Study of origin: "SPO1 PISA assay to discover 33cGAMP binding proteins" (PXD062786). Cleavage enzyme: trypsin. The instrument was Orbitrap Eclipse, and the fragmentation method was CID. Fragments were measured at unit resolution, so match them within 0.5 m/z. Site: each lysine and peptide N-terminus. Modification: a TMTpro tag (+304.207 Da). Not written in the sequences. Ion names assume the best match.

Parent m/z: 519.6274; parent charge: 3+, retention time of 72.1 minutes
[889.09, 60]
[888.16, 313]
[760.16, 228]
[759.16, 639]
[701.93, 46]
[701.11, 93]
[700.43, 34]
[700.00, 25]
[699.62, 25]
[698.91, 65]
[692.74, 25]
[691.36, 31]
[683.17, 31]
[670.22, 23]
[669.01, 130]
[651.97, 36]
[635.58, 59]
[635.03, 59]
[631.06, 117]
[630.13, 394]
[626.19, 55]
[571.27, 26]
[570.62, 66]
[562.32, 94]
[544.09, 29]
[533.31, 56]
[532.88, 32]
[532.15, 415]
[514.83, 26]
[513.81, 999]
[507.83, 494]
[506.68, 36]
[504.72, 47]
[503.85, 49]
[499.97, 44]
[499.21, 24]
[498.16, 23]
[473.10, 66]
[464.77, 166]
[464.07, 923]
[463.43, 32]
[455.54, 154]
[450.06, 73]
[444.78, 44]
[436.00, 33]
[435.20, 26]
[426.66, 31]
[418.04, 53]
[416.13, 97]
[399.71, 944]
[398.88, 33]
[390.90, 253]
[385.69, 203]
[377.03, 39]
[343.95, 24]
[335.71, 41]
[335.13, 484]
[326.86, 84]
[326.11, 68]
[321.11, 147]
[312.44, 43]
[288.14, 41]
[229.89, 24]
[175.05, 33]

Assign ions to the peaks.
b3 2+ 335.13, b4 2+ 399.71, y3 416.13, b1 418.04, b5-NH3 2+ or b5-H2O 2+ 455.54, b5 2+ 464.07, b2 532.15, b7-H2O 2+ 562.32, b7 2+ 571.27, y5 630.13, y5 isotope 631.06, b3 669.01, y6 759.16, y6 isotope 760.16, y7 888.16, y7 isotope 889.09

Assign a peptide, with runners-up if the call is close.
LNHEELTQLR (prob. 0.99)

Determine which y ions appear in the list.
y3, y5, y6 and y7.